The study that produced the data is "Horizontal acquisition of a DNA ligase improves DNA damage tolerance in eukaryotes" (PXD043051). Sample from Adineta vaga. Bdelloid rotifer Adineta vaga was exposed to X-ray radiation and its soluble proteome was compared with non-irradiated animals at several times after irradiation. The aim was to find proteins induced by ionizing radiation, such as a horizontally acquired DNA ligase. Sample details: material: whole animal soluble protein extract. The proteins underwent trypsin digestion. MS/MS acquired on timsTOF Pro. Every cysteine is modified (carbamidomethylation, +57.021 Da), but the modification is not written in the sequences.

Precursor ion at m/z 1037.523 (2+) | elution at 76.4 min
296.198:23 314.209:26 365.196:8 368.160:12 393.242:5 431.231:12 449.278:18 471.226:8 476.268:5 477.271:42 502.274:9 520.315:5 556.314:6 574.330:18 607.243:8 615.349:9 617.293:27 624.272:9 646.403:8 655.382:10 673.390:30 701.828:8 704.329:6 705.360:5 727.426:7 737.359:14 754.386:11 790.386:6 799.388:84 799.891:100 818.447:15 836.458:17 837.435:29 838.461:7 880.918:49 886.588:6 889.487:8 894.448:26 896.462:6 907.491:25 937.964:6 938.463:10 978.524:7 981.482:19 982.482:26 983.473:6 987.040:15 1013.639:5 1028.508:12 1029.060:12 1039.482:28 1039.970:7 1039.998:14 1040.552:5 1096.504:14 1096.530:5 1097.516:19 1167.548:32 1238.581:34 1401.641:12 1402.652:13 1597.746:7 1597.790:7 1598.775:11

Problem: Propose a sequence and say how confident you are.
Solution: LSIYPVYAADSGPYTMVAR, confident

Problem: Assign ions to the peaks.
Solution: 296.198 b(3)-H2O, 314.209 b(3), 431.231 int(PVYA), 449.278 a(4), 476.268 y(4), 477.271 b(4), 556.314 b(5)-H2O, 574.330 b(5), 617.293 int(PVYAAD), 655.382 b(6)-H2O, 673.390 b(6), 790.386 y(15)-H2O(2+), 799.388 y(15)(2+), 799.891 y(15)(2+) iso1, 818.447 b(7)-H2O, 836.458 b(7), 837.435 y(7), 880.918 y(16)(2+), 889.487 b(8)-H2O, 894.448 y(8), 907.491 b(8), 978.524 b(9), 981.482 y(9), 1028.508 precursor-H2O(2+), 1096.504 y(10), 1097.516 y(10) iso1, 1167.548 y(11), 1238.581 y(12), 1401.641 y(13), 1402.652 y(13) iso1, 1597.746 y(15), 1598.775 b(15)

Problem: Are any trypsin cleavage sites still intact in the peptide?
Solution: The peptide contains none.

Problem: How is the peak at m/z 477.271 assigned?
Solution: That peak, m/z 477.271, is b(4): the first 4 residues (LSIY), charge 1+.

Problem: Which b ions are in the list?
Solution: b3, b4, b5, b6, b7, b8, b9 and b15.